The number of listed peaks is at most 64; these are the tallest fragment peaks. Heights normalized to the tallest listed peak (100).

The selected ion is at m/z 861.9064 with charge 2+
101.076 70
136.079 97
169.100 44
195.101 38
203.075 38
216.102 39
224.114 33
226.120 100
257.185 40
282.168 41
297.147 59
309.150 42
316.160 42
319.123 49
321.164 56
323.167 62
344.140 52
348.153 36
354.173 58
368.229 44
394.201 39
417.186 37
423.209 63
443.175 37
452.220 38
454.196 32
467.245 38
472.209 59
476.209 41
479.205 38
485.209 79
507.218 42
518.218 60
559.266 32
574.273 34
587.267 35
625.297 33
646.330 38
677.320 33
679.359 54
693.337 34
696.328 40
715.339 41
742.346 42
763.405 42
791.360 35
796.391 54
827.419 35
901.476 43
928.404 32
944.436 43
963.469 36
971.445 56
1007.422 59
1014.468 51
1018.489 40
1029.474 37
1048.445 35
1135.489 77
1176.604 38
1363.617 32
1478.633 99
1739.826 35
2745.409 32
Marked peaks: 559.266 b5, 791.360 b7, 1007.422 b9, 1135.489 b10, 1363.617 b12, 1478.633 b13, 827.419 y7-18
Sequence: SDLKDMTSEQLDDIL (confidence 90%)
Modified residues: none
Elemental formula: C71H119N17O30S
Monoisotopic mass: 1721.8029 Da
Mass error: -2.7 ppm
Intensity explained: 12%
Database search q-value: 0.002
Organism: Homo sapiens

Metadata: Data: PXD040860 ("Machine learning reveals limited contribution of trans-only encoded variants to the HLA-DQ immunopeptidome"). The analysed material came from Homo sapiens. Recorded for this sample: run type: fraction series; strain: IHW09093; material: HLA-homozygous B lymphoblastoid cells; medium: RPMI with 15% fetal bovine serum and sodium pyruvate; extract: HLA-DQ-bound peptides (SPVL3 antibody affinity eluate); fraction: RP-HPLC fraction 24. The peptides went into the measurement without being digested by a protease. Analysis was carried out on TripleTOF 5600.